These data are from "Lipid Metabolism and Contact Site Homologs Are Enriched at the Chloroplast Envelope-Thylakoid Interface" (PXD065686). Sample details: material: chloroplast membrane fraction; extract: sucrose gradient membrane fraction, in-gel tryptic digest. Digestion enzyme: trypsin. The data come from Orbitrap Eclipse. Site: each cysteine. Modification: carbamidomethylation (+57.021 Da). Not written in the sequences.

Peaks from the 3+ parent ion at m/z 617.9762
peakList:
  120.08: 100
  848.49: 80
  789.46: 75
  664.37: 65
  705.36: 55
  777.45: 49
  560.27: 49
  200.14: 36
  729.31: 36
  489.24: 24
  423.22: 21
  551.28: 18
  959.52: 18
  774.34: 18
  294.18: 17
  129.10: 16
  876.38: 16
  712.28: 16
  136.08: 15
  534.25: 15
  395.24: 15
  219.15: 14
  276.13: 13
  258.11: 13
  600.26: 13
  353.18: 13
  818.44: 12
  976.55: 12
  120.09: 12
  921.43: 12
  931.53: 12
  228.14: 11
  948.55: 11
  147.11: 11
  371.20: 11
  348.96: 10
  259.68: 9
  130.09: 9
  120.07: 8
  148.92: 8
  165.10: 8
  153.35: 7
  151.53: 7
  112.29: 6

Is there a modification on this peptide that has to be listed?
No, nothing to report.

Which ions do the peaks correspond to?
y1 +K at 147.11, y2 +F at 294.18, y3 +E at 423.22, y4 +Q at 551.28, y5 +L at 664.37, y6 +L at 777.45, y7 +A at 848.49, y8 +Q at 976.55, b2 +NL at 228.14, b5 +NEE at 600.26, b6 +E at 729.31, b7 +F at 876.38, y1-18 at 129.10, y1-17 at 130.09, y4-17 at 534.25, y8-17 at 959.52, b6-17 at 712.28, a2 at 200.14, internal FQ at 276.13, internal LQE-18 at 353.18, internal LQE at 371.20, Imm-F at 120.08

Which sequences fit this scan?
NLNEEEFQALLQEFK [0.99]

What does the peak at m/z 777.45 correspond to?
For m/z 777.45, the assignment is y6: the last 6 residues (LLQEFK), charge 1+.

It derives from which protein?
magnesium-protoporphyrin IX monomethyl ester (oxidative) cyclase (KIW84_032779, A0A9D4XUV2, Pisum sativum), residues 84 to 98.

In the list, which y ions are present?
y1, y2, y3, y4, y5, y6, y7 and y8.